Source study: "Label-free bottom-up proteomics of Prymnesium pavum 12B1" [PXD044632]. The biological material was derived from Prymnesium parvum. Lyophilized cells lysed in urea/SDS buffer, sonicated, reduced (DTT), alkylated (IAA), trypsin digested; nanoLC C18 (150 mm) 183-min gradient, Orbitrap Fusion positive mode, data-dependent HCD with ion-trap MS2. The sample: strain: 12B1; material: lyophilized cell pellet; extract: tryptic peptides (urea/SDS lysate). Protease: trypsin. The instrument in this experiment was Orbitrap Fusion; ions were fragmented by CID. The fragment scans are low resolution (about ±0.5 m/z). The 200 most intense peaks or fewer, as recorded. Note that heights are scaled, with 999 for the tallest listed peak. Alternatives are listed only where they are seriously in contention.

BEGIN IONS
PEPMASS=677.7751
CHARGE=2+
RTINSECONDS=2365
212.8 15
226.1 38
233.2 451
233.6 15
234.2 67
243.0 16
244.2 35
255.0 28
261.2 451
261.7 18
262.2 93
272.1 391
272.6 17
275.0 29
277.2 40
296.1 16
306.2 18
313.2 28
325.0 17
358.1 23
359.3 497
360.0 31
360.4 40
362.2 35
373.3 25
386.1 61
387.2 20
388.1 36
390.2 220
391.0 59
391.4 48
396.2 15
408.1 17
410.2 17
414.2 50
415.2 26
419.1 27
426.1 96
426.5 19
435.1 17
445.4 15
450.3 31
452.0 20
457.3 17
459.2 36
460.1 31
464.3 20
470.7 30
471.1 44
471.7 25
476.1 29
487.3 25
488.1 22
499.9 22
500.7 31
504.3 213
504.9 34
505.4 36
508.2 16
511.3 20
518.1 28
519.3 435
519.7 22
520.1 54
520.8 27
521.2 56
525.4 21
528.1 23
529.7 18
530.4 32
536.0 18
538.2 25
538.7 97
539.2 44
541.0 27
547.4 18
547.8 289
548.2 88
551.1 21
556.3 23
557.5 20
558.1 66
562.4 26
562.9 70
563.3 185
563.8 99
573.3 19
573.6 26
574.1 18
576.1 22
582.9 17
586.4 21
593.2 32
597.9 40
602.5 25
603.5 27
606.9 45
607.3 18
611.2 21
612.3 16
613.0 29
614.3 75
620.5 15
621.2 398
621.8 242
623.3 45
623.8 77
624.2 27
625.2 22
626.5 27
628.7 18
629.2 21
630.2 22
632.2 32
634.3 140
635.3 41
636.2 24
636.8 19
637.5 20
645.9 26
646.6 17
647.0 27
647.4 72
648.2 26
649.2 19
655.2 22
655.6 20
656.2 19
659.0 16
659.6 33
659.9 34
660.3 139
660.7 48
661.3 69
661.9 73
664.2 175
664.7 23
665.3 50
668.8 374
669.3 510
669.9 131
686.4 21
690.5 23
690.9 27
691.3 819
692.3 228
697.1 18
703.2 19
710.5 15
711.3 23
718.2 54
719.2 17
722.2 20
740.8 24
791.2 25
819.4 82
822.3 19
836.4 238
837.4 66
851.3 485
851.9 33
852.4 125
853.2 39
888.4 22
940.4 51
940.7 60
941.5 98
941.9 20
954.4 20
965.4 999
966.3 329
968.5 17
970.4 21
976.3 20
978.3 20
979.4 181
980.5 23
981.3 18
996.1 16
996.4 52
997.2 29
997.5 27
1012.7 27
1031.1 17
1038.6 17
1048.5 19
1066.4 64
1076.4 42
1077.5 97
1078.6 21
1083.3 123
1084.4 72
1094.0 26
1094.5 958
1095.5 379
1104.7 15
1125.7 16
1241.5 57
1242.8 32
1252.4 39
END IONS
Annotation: y2 +PR (272.1) | y3 +S (359.3) | y4 +C[Carbamidomethyl] (519.3) | y5 +D (634.3) | y6 +G (691.3) | y7 +C[Carbamidomethyl] (851.3) | y7²⁺ (426.1) | y8 +N (965.4) | y9 +E (1094.5) | y9²⁺ (547.8) | y10 +F (1241.5) | y10²⁺ (621.2) | b2 +IF (261.2) | b3 +E (390.2) | b4 +N (504.3) | b5 +C[Carbamidomethyl] (664.2) | b7 +GD (836.4) | b8 +C[Carbamidomethyl] (996.4) | b9 +S (1083.3) | y9-NH3 (1077.5) | y9-H2O²⁺ (538.7) | b4-NH3 (487.3) | b7-NH3 (819.4) | b8-NH3 (979.4) | a2 (233.2) | a3 (362.2) | p-H2O²⁺ (668.8) | y5 13C (635.3) | y6 13C (692.3) | b7 13C (837.4) | y8 13C (966.3) | b8-NH3 13C (980.5) | y9-NH3 13C (1078.6) | b9 13C (1084.4) | y9 13C (1095.5)
Putative IDs:
1. IFENC[Carbamidomethyl]GDC[Carbamidomethyl]SPR [99%]
Modified residues: carbamidomethylation on C5 and carbamidomethylation on C8; Elemental formula: C54H83N17O20S2; Monoisotopic mass: 1353.5442 Da; Precursor mass error: -6.3 ppm; Bond coverage: 9 of 10; Protein's organism: Prymnesium parvum; Observed mass: 1353.536 Da